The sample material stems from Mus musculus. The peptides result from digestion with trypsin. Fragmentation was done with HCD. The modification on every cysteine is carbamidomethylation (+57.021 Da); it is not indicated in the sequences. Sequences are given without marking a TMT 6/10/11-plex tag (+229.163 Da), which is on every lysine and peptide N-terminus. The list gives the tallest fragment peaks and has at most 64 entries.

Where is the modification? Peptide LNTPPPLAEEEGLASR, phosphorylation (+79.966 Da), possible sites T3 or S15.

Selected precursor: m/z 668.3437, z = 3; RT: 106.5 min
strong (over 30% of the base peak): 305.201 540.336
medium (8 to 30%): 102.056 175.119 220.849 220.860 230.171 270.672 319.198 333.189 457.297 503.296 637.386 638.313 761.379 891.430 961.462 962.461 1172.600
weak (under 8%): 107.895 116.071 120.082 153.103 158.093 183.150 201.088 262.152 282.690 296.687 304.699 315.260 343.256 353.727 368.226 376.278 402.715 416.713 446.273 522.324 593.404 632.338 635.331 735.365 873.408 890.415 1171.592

T3 accounts for y5 at 503.296, y7 at 761.379 and y9 at 961.462, which S15 cannot do. T3 carries the modification: LNT(ph)PPPLAEEEGLASR.

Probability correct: 99%
Interpreted peaks:
immonium E	102.056
y1-NH3	158.093
y1	175.119
int(AE)	201.088
cleaved tag	230.171
y2	262.152
a1	315.260
y3	333.189
b1	343.256
y4	446.273
b2	457.297
y5	503.296
b3-H3PO4	540.336
y6	632.338
b4-H3PO4	637.386
b3	638.313
b4	735.365
y7	761.379
y8	890.415
y9	961.462
y9 M+1	962.461
y11	1171.592